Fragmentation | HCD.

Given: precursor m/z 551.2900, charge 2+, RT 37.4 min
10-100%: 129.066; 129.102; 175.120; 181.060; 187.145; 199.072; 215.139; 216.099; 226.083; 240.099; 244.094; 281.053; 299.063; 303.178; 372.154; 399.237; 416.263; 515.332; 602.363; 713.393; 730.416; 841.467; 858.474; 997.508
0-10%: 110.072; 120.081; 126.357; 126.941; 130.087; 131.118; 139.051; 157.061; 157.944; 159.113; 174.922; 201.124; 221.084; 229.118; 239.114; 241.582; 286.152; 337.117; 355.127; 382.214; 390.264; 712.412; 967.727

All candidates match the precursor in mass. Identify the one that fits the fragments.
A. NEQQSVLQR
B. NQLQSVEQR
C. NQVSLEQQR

Answer: A
Matched b and y ion counts: 9 for A, 2 for B and 2 for C.

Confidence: 90%
Assigned peaks:
175.120	y1
303.178	y2
416.263	y3
515.332	y4
602.363	y5
730.416	y6
858.474	y7
244.094	b2
372.154	b3
286.152	y2-17
399.237	y3-17
712.412	y6-18
713.393	y6-17
226.083	b2-18
355.127	b3-17
216.099	a2